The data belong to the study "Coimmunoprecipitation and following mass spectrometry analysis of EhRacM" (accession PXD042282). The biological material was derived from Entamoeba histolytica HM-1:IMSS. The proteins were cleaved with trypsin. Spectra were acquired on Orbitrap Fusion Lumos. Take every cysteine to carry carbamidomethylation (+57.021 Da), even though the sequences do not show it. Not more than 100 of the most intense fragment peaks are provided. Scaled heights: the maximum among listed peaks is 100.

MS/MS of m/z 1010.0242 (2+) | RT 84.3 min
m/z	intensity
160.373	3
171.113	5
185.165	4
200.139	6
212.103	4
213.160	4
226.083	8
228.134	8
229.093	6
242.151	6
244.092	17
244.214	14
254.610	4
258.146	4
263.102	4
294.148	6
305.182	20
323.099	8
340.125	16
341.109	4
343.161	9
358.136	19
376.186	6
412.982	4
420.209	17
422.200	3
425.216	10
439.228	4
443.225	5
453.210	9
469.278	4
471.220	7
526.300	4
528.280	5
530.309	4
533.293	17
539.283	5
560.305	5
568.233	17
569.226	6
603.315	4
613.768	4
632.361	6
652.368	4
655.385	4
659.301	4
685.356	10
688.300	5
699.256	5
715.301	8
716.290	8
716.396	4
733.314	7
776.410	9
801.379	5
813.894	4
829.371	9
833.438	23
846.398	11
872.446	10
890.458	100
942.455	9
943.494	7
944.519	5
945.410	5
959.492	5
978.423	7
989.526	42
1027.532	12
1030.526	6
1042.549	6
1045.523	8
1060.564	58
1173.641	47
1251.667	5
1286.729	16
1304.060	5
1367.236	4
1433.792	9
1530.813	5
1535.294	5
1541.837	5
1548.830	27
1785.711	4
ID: ENNIDFLLAVGGGSVIDGTK (0.99)
PTMs: none
Precursor mass error: +0.9 ppm
Intensity explained: 74%
Measured neutral mass: 2018.034 Da
Order not fixed by the main ion series: E1-N2, G13-S14, G18-K20
Annotation: y3 +GTK 305.182, y4 +D 420.209, y5 +I 533.293, y6 +V 632.361, y8 +GS 776.410, y9 +G 833.438, y10 +G 890.458, y11 +V 989.526, y12 +A 1060.564, y13 +L 1173.641, y14 +L 1286.729, y15 +F 1433.792, y16 +D 1548.830, b2 +EN 244.092, b3 +N 358.136, b4 +I 471.220, b6 +DF 733.314, b7 +L 846.398, b9 +LA 1030.526, y10-H2O 872.446, y12-H2O 1042.549, y16-H2O 1530.813, b2-H2O 226.083, b3-H2O 340.125, b3-NH3 341.109, b4-H2O 453.210, b5-H2O 568.233, b5-NH3 569.226, b6-H2O 715.301, b6-NH3 716.290, b7-NH3 829.371, b8-NH3 942.455, a4 443.225, int(AV) 171.113, int(VI-CO) 185.165, int(NI-CO) 200.139, int(VI) 213.160, int(NI) 228.134, int(NN) 229.093, int(DF) 263.102, int(NID) 343.161, int(IDF) 376.186